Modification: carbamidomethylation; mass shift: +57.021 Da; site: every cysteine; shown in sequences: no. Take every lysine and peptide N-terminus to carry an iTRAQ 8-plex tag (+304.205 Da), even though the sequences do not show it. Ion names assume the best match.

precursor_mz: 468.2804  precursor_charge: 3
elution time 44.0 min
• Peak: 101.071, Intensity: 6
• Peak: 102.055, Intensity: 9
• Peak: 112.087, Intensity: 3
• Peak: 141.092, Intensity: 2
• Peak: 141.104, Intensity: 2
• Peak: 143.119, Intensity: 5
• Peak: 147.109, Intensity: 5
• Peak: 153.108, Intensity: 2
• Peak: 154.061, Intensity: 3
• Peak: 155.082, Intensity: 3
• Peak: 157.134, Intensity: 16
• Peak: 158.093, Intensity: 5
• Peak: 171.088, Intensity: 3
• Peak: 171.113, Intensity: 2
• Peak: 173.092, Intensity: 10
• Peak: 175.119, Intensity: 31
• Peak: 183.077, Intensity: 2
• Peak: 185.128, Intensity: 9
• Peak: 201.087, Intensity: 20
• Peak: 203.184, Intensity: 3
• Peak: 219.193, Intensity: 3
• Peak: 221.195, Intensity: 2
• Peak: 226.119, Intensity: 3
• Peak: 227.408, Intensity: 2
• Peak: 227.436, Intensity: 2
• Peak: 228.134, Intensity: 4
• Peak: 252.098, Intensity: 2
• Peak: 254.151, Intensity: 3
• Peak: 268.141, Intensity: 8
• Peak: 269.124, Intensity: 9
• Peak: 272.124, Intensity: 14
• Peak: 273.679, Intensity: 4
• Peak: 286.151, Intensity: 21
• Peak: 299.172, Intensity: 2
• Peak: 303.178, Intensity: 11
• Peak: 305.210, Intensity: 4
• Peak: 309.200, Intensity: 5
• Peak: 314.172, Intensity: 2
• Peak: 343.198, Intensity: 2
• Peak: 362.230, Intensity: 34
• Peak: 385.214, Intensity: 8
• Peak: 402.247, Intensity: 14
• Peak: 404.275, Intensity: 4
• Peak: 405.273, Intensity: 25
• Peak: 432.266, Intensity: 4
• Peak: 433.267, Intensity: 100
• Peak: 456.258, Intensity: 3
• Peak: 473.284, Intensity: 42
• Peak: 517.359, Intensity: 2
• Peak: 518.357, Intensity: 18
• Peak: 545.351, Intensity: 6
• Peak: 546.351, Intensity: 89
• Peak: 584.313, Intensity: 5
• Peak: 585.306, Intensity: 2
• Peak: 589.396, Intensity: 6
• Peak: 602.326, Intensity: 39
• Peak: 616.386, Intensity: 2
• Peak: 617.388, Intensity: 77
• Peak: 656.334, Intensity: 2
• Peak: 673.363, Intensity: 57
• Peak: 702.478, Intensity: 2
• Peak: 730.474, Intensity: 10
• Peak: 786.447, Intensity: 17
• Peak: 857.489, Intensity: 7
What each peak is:
imm(Q)	101.07
imm(E)	102.06
imm(R-NH3)	112.09
internal AV-CO	143.12
internal AL-CO	157.13
y1-NH3	158.09
internal AV	171.11
internal AE-CO	173.09
y1	175.12
internal AE-H2O	183.08
internal AL	185.13
internal AE	201.09
internal VQ	228.13
internal AEA	272.12
y2-NH3	286.15
internal AVQ	299.17
y2	303.18
internal LAE	314.17
b1	362.23
y3	402.25
a2	405.27
b2	433.27
y4-NH3	456.26
y4	473.28
a3	518.36
b3	546.35
y5-H2O	584.31
a4	589.40
y5	602.33
b4	617.39
y6-NH3	656.33
y6	673.36
a5	702.48
b5	730.47
y7	786.45
y8	857.49
Suggested sequence: GALALAEAVQR (prob. 99%)
Molecular formula: C54[13C]7H107N18[15N]O18; Precursor mass error: -3.8 ppm; Intensity explained: 88%; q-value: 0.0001; Order not shown by the fragments: none

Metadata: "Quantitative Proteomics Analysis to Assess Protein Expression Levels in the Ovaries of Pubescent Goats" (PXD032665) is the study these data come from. The sample was taken from Capra hircus. Recorded for this sample: strain: Anhui white goat; material: ovary; itraq mix: prepubertal and pubertal ovaries. Proteins were cut into peptides with trypsin. Note that the instrument was Q Exactive HF.